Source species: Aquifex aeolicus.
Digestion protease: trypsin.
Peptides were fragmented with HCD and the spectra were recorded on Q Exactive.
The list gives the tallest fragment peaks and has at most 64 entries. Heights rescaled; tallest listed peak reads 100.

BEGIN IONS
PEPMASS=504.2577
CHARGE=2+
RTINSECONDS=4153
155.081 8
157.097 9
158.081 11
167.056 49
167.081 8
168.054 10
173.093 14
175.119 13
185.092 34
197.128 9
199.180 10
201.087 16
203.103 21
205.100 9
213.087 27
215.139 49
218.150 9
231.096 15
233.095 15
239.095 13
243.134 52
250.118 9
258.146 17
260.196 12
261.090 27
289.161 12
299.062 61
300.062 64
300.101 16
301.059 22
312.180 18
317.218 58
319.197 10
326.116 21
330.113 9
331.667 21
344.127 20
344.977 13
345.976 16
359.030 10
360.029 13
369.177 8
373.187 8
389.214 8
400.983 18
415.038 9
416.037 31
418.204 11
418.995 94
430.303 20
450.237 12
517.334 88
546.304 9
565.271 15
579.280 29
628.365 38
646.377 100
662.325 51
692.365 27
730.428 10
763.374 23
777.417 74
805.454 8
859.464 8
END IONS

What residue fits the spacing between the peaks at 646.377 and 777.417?
That is a gap of 131.040, so it matches methionine (M) (residue mass 131.040).

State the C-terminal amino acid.
Lysine (K)

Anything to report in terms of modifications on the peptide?
Nope.

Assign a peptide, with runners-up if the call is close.
ETMESIGLK
Probability correct: 0.99

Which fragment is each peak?
260.196 (y2) | 317.218 (y3) | 430.303 (y4) | 517.334 (y5) | 646.377 (y6) | 777.417 (y7) | 389.214 (y7++) | 231.096 (b2) | 628.365 (y6-H2O) | 213.087 (b2-H2O) | 344.127 (b3-H2O) | 203.103 (a2) | 258.146 (int SIG)

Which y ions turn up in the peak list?
y2, y3, y4, y5, y6 and y7.

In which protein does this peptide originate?
Carbamoyl phosphate synthase large chain, N-terminal section (carB1, O67869), residues 134 to 142.

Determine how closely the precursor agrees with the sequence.
Error in ppm: +0.3 (calculated m/z 504.2575).